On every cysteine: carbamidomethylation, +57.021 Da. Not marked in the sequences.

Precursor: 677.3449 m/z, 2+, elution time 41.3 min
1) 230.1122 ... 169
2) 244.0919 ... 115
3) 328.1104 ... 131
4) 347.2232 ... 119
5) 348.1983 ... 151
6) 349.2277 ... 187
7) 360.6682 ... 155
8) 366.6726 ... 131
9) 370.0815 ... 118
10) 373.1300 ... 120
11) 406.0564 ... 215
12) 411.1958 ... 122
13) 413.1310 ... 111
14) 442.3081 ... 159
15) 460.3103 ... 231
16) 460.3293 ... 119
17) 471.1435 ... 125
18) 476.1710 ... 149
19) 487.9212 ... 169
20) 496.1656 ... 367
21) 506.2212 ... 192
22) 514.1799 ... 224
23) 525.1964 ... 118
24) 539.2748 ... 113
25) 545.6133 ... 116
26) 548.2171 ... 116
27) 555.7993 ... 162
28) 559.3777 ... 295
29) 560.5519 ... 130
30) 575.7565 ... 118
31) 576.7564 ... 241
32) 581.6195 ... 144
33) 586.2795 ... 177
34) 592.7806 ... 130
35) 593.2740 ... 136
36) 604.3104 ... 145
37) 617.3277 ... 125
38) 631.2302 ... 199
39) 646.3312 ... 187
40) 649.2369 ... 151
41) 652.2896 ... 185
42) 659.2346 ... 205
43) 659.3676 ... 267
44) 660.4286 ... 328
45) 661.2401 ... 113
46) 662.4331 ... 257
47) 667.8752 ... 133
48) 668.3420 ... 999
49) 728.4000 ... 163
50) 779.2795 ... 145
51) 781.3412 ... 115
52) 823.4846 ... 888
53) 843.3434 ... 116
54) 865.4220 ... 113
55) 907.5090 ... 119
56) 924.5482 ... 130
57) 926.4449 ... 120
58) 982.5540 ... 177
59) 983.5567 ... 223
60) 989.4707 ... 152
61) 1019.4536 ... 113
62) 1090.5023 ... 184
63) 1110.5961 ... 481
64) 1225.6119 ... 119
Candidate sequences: {"QDEGTYTVITVK": 0.99}
PTMs: none
Calculated monoisotopic mass: 1352.6824 Da
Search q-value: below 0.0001
Precursor neutral mass: 1352.675 Da
Annotation:
| m/z | ion |
|---|---|
| 668.3420 | prec-H2O++ |
| 823.4846 | y7+ |
| 1110.5961 | y10+ |
| 660.4286 | y6+ |
| 559.3777 | y5+ |
| 460.3103 | y4+ |
| 514.1799 | b5-NH3+ |
| 1090.5023 | b10-H2O+ |
| 555.7993 | y10++ |
| 442.3081 | y4-H2O+ |
| 989.4707 | b9-H2O+ |
| 604.3104 | y11-H2O++ |
| 924.5482 | y8+ |
| 373.1300 | b3+ |
| 347.2232 | y3+ |
| 907.5090 | y8-NH3+ |
| 1225.6119 | y11+ |
| 244.0919 | b2+ |
| 413.1310 | b4-NH3+ |

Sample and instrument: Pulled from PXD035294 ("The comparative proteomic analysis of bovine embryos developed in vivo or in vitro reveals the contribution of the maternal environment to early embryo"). The sample analysed here came from Bos taurus. The peptides result from digestion with trypsin. Analysis was carried out on timsTOF.